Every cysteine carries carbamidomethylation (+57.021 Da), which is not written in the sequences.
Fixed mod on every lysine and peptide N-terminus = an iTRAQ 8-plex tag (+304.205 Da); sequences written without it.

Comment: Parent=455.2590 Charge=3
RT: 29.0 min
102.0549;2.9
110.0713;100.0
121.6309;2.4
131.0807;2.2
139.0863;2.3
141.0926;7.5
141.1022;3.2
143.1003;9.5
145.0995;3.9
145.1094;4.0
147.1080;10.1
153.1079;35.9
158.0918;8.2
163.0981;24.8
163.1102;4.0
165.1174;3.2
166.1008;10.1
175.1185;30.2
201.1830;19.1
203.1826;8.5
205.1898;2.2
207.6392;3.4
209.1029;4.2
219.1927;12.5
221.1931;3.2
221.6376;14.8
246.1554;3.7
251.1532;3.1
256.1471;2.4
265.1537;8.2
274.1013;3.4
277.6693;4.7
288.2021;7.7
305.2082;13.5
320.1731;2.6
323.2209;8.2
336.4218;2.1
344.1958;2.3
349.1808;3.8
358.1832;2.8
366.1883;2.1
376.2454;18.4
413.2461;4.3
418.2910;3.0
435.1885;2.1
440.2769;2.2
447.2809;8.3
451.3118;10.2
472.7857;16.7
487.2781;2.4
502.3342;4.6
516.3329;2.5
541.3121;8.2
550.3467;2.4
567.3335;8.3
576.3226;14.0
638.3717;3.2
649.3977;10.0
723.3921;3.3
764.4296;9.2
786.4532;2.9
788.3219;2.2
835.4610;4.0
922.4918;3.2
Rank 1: HSADFTLLR (0.99)
Modifications: only the fixed ones | Calculated mass: 1362.7563 Da | Precursor mass error: -0.8 ppm | Intensity explained: 41% | Backbone bonds with an ion: 7 of 8 | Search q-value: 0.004 | Neutral mass: 1362.755 Da | Stretches of unproven order: T6-L7
Identified fragments: 110.0713 (Imm-H); 158.0918 (y1-NH3); 175.1185 (y1); 221.6376 (b1++); 256.1471 (b2-H2O++); 265.1537 (b2++); 274.1013 (SAD internal); 288.2021 (y2); 305.2082 (whole tag); 349.1808 (b4-H2O++); 358.1832 (b4++); 502.3342 (y4); 649.3977 (y5); 764.4296 (y6); 835.4610 (y7); 922.4918 (y8)

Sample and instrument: organism=Prorocentrum donghaiense. Experimental condition: material: cells; medium: K medium in filtered seawater (30 psu); itraq mix: 19, 22, 25 and 28 °C, two biological replicates each. The proteins were cleaved with trypsin. Setup: Q Exactive, HCD.